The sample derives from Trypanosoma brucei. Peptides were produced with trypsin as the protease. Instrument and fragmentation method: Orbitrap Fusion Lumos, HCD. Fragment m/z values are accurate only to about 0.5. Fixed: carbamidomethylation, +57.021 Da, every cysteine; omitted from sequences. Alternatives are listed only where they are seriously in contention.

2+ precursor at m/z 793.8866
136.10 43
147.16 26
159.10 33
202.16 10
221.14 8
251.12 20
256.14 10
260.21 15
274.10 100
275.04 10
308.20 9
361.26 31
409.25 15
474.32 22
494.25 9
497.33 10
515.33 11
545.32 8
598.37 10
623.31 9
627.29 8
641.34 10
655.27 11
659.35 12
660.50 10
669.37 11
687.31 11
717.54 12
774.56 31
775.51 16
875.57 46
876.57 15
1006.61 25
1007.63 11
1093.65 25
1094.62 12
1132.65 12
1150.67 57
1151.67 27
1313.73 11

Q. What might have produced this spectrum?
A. TGDYGSMTGGWLTIK (0.99)

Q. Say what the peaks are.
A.
147.16: y1
260.21: y2
361.26: y3
474.32: y4
660.50: y5
717.54: y6
774.56: y7
875.57: y8
1006.61: y9
1093.65: y10
1150.67: y11
1313.73: y12
274.10: b3
494.25: b5
1132.65: y11-H2O
256.14: b3-H2O
409.25: a4
136.10: imm(Y)
775.51: y7 iso1
876.57: y8 iso1
1007.63: y9 iso1
1094.62: y10 iso1
1151.67: y11 iso1

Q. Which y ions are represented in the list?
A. y1, y2, y3, y4, y5, y6, y7, y8, y9, y10, y11 and y12.

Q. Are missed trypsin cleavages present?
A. It has none.

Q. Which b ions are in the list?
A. b3 and b5.